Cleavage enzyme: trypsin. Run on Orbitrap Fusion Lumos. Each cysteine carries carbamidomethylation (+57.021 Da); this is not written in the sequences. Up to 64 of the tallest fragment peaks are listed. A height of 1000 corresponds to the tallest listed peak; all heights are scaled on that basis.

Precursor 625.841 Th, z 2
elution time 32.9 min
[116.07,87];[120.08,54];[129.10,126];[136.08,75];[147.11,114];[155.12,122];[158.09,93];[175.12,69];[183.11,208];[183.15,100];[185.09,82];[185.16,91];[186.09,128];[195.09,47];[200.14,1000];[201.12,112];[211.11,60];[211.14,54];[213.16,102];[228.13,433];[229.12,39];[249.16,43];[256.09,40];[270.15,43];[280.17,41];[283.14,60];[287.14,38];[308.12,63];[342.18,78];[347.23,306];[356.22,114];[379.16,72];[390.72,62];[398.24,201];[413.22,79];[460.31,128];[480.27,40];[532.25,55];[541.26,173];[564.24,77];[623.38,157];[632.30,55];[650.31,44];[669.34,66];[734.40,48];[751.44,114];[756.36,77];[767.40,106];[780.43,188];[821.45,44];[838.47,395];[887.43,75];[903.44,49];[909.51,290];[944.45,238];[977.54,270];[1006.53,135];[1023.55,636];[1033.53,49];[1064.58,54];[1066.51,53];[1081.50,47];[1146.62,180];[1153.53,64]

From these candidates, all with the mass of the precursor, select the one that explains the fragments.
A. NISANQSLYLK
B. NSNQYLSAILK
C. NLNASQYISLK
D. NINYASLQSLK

C, that is, NLNASQYISLK. How many b and y ions match? 5 for A, 1 for B, 11 for C and 6 for D.

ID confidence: 99%
Assigned peaks: 147.11 y1, 347.23 y3, 460.31 y4, 623.38 y5, 751.44 y6, 838.47 y7, 909.51 y8, 1023.55 y9, 228.13 b2, 342.18 b3, 413.22 b4, 129.10 y1-H2O, 734.40 y6-NH3, 1006.53 y9-NH3, 211.11 b2-NH3, 887.43 b8-NH3, 200.14 a2, 158.09 internal NA-CO, 183.11 internal IS-H2O, 186.09 internal NA, 201.12 internal IS, 287.14 internal ASQ, 379.16 internal SQY, 136.08 immonium Y